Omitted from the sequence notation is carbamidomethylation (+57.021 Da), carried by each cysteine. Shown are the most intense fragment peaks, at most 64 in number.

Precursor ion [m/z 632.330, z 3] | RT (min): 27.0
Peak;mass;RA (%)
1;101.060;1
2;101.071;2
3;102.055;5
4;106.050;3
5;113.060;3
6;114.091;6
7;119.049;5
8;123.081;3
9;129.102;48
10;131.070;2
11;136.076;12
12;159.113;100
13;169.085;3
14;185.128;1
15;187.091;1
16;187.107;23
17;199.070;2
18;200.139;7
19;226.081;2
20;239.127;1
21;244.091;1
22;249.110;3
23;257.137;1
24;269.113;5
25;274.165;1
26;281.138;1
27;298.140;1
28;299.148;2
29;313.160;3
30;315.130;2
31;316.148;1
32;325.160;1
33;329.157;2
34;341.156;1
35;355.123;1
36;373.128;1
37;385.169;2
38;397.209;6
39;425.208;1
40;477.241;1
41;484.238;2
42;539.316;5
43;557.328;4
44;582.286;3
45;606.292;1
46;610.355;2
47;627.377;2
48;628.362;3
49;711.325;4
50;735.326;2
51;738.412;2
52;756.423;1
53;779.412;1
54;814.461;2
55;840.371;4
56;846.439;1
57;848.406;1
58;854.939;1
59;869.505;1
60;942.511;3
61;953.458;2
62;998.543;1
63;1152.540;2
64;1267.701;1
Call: SVESVKLAQLEENAKYS
Estimated confidence: 99%
Modifications: none
Monoisotopic mass: 1893.9684 Da
Share of listed intensity explained: 62%
Bonds covered: 11 of 16
Observed mass: 1893.968 Da
Matched peaks:
imm. Q: 101.071
imm. E: 102.055
y_1: 106.050
imm. Y: 136.076
a_2: 159.113
int(LA): 185.128
b_2: 187.107
int(AK): 200.139
int(EN-H2O): 226.081
int(EN): 244.091
y_2: 269.113
b_3-H2O: 298.140
int(ENA): 315.130
b_3: 316.148
b_4-H2O: 385.169
y_3: 397.209
y_8++: 477.241
b_5-H2O: 484.238
y_5: 582.286
y_6: 711.325
b_8: 814.461
y_7: 840.371
y_15-NH3++: 846.439
y_15++: 854.939
b_9: 942.511
y_8: 953.458
y_10: 1152.540

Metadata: The sample is from Homo sapiens. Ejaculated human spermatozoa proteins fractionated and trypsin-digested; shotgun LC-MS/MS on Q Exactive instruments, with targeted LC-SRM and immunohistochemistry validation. The sample: material: ejaculated spermatozoa. Fragmentation technique: HCD.